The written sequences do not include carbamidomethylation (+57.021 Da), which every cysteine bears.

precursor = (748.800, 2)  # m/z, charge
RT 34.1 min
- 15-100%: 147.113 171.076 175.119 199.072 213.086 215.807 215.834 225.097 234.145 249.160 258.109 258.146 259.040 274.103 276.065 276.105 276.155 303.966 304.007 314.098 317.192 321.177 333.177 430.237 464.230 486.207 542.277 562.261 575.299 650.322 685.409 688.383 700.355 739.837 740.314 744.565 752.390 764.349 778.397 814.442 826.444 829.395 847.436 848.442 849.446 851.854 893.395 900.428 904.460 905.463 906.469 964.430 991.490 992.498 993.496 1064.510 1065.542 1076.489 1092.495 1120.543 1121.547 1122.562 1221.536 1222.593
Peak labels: 175.119 y1 | 317.192 y3 | 464.230 y4 | 764.349 y6 | 893.395 y7 | 964.430 y8 | 1092.495 y9 | 1221.536 y10 | 276.065 b2 | 700.355 y6-CH4SO | 829.395 y7-CH4SO | 900.428 y8-CH4SO
Proposed peptide: DCEQAENWM[+15.9949]AAR
How sure: fairly high, 90%
Modifications: oxidation on M9 | Molecular formula: C59H89N19O23S2 | Matched intensity: 17% | Bonds covered: 8 of 11 | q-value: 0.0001 | Protein: Spectrin alpha chain, non-erythrocytic 1 (SPTAN1, A0A3Q1N827) | Neutral mass: 1495.585 Da

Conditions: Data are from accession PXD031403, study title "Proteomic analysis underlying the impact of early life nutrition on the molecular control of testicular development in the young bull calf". Material from Bos taurus was analysed. Experimental condition: material: testes parenchyma. The digestion used trypsin. Precursors were fragmented using HCD; instrument: Q Exactive.